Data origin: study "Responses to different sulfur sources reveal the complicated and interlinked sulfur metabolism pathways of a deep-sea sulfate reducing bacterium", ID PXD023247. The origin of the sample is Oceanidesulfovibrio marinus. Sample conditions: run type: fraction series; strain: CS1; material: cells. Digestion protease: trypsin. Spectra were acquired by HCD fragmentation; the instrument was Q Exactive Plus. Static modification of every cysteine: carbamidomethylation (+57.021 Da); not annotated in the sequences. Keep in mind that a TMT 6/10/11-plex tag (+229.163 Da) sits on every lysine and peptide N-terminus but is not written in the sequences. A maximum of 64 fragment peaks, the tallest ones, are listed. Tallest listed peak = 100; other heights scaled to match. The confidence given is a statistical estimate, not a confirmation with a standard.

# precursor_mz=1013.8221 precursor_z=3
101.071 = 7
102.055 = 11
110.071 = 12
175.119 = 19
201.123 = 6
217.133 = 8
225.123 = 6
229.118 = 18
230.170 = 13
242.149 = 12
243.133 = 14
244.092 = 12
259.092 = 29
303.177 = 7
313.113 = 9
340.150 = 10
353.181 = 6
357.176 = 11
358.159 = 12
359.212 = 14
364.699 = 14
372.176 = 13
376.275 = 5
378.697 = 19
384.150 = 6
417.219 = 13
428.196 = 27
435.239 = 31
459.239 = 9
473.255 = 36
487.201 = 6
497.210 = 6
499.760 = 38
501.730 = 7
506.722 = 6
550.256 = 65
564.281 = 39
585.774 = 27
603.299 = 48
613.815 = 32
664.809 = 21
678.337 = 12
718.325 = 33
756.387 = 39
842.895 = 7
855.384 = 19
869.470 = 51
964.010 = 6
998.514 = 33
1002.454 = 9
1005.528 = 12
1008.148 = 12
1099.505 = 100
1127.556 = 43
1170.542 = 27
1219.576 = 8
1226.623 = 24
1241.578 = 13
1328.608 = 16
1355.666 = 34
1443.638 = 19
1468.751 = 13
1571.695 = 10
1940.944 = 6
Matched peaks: 101.071 = Imm-Q; 102.055 = Imm-E; 110.071 = Imm-H; 175.119 = y1; 201.123 = internal EV-CO; 225.123 = internal LE-H2O; 229.118 = internal EV; 230.170 = intact tag; 242.149 = internal LQ; 243.133 = internal LE; 244.092 = internal QD; 259.092 = internal EE; 303.177 = y2; 340.150 = internal EEV-H2O; 357.176 = internal LQD; 358.159 = internal EEV; 359.212 = b1; 372.176 = internal LEE; 417.219 = y3; 428.196 = y6(2+); 473.255 = b2; 487.201 = internal EEVE; 497.210 = internal PFHD; 501.730 = y7(2+); 550.256 = y8(2+); 585.774 = y9(2+); 603.299 = y4; 664.809 = y11(2+); 718.325 = y5; 756.387 = b4; 842.895 = y14(2+); 855.384 = y6; 869.470 = b5; 998.514 = b6; 1002.454 = y7; 1008.148 = precursor-NH3(3+); 1099.505 = y8; 1127.556 = b7; 1170.542 = y9; 1226.623 = b8; 1241.578 = y10; 1328.608 = y11; 1355.666 = b9; 1443.638 = y12; 1468.751 = b10; 1571.695 = y13; 1940.944 = b15
Likeliest peptide: ENPWLEEVELQDSAAPFHDWNQR (0.99)
Modifications: only the fixed ones; Formula: C133[13C]4H196N35[15N]O43; Bond coverage: 21 of 22; Stretches of unproven order: P3-W4